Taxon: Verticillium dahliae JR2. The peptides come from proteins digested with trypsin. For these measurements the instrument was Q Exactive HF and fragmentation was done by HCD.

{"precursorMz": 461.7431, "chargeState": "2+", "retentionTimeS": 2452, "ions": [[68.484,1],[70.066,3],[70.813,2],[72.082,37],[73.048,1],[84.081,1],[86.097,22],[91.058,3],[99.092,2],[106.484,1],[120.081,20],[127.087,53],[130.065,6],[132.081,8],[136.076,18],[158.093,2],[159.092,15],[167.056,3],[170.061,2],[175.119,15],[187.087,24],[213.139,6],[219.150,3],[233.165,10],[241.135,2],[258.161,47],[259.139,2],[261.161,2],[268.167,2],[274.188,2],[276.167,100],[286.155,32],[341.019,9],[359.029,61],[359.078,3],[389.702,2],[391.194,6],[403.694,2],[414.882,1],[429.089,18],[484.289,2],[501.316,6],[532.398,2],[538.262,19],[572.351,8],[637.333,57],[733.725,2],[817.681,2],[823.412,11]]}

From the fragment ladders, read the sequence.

The neutral mass of the precursor (m/z 461.7431, 2+) is 921.472 Da.

The y series is read from the C-terminus and starts from water plus a proton (19.018):
y1 175.119: +156.101 = R
y2 276.167: +101.048 = T
y3 391.194: +115.027 = D
y4 538.262: +147.068 = F
y5 637.333: +99.071 = V
y6 823.412: +186.079 = W
From the end of the y ladder to the whole peptide (MH+): 99.07 = V

The peptide assignment is VWVFDTR, for which the calculated mass is 921.471 Da.

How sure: confident, 99%
Fragment ions: 72.082 is imm V, 120.081 is imm F, 158.093 is y1-NH3, 159.092 is imm W, 175.119 is y1, 258.161 is a2, 259.139 is y2-NH3, 276.167 is y2, 286.155 is b2, 391.194 is y3, 403.694 is y6-NH3++, 538.262 is y4, 637.333 is y5, 823.412 is y6